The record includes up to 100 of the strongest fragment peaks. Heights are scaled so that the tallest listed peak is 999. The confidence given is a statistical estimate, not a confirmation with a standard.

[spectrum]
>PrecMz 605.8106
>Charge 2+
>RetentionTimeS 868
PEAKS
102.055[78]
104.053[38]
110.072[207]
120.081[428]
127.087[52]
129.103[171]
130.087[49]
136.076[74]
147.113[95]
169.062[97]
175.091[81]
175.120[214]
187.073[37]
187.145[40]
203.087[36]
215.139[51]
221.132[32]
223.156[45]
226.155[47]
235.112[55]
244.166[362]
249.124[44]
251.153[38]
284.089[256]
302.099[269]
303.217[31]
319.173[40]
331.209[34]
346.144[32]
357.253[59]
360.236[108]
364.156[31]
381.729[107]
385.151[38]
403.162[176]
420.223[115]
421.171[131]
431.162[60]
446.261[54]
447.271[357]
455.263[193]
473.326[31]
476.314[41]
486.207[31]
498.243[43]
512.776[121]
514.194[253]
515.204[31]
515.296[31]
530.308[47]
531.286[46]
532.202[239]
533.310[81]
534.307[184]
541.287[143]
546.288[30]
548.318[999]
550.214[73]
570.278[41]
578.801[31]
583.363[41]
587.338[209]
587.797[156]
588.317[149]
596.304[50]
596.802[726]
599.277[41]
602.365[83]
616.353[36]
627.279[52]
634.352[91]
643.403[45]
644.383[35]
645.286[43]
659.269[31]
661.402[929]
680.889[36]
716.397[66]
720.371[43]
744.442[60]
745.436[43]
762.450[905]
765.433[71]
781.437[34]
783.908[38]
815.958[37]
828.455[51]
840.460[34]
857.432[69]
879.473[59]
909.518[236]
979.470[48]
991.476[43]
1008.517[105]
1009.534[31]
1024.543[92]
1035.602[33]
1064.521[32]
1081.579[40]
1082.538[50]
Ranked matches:
* EGDFTLTSGRK 0.99
Mods: none
Formula: C51H83N15O19
Calculated mass: 1209.5990 Da
Precursor error: +6.3 ppm
Matched intensity: 62%
Backbone bonds with an ion: 10 of 10
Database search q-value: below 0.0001
Species: Nitratidesulfovibrio vulgaris
Neutral mass: 1209.607 Da
Fragment assignments:
m/z 102.055: a1
m/z 120.081: Imm-F
m/z 129.103: y1-18
m/z 130.087: y1-17
m/z 147.113: y1
m/z 169.062: b2-18
m/z 187.073: b2
m/z 187.145: internal TL-28
m/z 215.139: internal TL
m/z 249.124: internal FT
m/z 284.089: b3-18
m/z 302.099: b3
m/z 303.217: y2
m/z 331.209: y6(2+)
m/z 360.236: y3
m/z 381.729: y7(2+)
m/z 421.171: internal GDFT
m/z 431.162: b4-18
m/z 446.261: y8-18(2+)
m/z 447.271: y4
m/z 455.263: y8(2+)
m/z 512.776: y9(2+)
m/z 530.308: y5-18
m/z 531.286: y5-17
m/z 532.202: b5-18
m/z 541.287: y10(2+)
m/z 548.318: y5
m/z 550.214: b5
m/z 596.802: precursor-18(2+)
m/z 644.383: y6-17
m/z 645.286: b6-18
m/z 661.402: y6
m/z 744.442: y7-18
m/z 762.450: y7
m/z 909.518: y8
m/z 1024.543: y9
m/z 1081.579: y10

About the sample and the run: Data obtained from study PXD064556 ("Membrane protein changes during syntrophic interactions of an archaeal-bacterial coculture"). The study covers Nitratidesulfovibrio vulgaris str. Hildenborough and Methanococcus maripaludis S2. Sample conditions: material: whole cells; medium: CCMA medium, anaerobic, 37 °C; time: stationary phase. The protease used was trypsin. MS instrument: Orbitrap Exploris 480 | fragmentation: HCD.